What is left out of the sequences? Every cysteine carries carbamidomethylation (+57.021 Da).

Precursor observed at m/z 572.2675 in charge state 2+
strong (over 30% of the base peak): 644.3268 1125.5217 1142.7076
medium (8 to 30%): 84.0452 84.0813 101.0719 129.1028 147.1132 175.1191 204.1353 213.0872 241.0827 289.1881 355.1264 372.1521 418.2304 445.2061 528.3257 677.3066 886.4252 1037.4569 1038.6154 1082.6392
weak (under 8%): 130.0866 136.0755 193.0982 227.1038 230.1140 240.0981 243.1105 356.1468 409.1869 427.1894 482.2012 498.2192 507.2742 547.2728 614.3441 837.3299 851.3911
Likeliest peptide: QENQPEEAAK - 99%
Modifications: none
Molecular formula: C46H74N14O20
Calculated mass: 1142.5204 Da
Bonds covered: 7 of 9
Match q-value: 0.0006
Taxon: Enterobacter cloacae
Order taken from the database: Q1-E2
Fragment ions: 84.05 imm. E-H2O, 84.08 imm. K-NH3, 101.07 a1, 129.10 y1-H2O, 130.09 y1-NH3, 147.11 y1, 230.11 a2, 240.10 b2-H2O, 241.08 b2-NH3, 289.19 y3, 355.13 b3-NH3, 356.15 internal-PEE, 372.15 b3, 418.23 y4, 482.20 b4-H2O, 498.22 internal-PEEAA, 547.27 y5, 644.33 y6, 886.43 y8

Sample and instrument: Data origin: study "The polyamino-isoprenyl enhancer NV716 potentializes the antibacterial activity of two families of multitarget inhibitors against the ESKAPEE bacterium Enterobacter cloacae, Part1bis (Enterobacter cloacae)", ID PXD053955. Species sampled: Enterobacter cloacae. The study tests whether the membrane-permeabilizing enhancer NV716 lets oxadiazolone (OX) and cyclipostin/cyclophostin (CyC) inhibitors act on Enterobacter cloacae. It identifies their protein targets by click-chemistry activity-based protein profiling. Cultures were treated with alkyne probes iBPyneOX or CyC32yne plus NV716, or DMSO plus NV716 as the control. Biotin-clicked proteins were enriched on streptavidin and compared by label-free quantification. Sample conditions: strain: ATCC 23355; material: cell lysate; extract: streptavidin enrichment of click-labelled proteins. Digested with trypsin. Run on Q Exactive Plus. Charge deconvolution was applied to those fragments whose charge was readable.